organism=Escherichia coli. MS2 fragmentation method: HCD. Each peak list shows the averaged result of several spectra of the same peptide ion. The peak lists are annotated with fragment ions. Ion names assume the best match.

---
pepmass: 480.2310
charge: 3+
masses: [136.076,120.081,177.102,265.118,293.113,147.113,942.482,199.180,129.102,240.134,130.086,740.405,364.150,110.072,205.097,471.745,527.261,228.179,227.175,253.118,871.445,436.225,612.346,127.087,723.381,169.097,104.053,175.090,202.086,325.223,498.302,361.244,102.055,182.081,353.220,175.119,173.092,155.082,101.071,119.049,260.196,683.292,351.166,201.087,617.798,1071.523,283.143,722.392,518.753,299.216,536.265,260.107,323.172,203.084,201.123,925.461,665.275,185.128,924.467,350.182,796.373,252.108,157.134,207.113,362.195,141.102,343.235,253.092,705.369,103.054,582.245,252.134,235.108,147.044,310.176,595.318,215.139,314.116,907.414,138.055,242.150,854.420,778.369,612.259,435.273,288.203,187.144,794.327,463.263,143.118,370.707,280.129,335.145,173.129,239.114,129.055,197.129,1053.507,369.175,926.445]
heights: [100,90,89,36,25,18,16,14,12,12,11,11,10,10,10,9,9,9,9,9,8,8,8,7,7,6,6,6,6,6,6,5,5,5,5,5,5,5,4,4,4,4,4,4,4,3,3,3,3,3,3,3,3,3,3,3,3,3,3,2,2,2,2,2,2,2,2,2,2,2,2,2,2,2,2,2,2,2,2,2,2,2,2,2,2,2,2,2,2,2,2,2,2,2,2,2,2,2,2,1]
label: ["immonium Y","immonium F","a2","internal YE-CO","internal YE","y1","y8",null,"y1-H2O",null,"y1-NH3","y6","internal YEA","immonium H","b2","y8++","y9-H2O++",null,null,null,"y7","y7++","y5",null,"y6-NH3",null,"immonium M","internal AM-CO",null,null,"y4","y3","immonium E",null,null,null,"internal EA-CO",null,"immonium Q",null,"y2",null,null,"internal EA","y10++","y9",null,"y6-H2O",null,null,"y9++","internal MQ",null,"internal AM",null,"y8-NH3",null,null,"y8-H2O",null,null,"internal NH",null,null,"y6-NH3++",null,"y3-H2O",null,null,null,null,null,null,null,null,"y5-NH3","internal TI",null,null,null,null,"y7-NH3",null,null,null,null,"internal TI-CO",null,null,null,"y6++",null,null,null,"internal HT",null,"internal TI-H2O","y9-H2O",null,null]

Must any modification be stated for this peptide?
The answer is no.

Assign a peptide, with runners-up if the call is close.
GFYEAMQNHTIK
Estimated confidence: near certain, 99%

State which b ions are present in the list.
b2.